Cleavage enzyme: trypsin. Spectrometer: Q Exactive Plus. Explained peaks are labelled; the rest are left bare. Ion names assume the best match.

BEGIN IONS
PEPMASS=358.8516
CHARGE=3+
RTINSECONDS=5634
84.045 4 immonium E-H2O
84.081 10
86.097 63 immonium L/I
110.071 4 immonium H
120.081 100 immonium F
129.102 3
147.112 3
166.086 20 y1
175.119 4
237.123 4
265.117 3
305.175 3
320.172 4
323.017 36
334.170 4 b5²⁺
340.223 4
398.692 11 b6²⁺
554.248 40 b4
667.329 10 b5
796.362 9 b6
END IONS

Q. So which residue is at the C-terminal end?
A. The residue is phenylalanine (F).

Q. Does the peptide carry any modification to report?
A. No, there is none to report.

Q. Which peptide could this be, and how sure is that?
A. MREHLELF
Confidence in the match: good, 95%

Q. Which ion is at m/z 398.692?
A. m/z: 398.692 | Ion: b6²⁺ | Description: the first 6 residues (MREHLE), charge 2+

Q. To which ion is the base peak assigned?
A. The m/z 120.081 peak is immonium F, meaning the immonium ion of phenylalanine.

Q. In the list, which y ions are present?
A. y1.